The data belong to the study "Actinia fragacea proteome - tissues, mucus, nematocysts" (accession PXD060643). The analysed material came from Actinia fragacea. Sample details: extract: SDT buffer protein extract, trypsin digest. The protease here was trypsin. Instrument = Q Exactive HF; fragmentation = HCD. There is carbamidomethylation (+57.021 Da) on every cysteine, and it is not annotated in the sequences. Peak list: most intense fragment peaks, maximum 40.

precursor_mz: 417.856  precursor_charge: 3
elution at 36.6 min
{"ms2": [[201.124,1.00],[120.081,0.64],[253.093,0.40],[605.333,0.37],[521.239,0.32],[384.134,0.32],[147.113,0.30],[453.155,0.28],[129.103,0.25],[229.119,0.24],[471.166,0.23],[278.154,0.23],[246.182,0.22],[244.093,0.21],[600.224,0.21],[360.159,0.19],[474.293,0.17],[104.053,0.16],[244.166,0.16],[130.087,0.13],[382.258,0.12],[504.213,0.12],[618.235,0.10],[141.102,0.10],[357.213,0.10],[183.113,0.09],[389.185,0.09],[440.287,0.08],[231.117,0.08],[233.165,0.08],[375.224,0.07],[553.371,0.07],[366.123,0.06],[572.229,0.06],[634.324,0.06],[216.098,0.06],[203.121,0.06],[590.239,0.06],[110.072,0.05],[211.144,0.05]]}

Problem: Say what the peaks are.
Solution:
147.113: y1+
278.154: y2+
521.239: y4+
634.324: y5+
253.093: b2+
384.134: b3+
471.166: b4+
618.235: b5+
129.103: y1-H2O+
130.087: y1-NH3+
389.185: y3-H2O+
504.213: y4-NH3+
366.123: b3-H2O+
453.155: b4-H2O+
600.224: b5-H2O+
590.239: a5+
216.098: NE-CO internal
244.093: NE internal
104.053: imm. M
110.072: imm. H
120.081: imm. F

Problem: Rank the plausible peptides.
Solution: {"DHMSFINEMK": 0.99}

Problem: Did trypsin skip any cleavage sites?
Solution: No site was missed.

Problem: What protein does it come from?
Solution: Spectrin alpha chain, non-erythrocytic 1-like (LOC116308157, A0A6P8J9G7, Actinia tenebrosa), residues 375 to 384.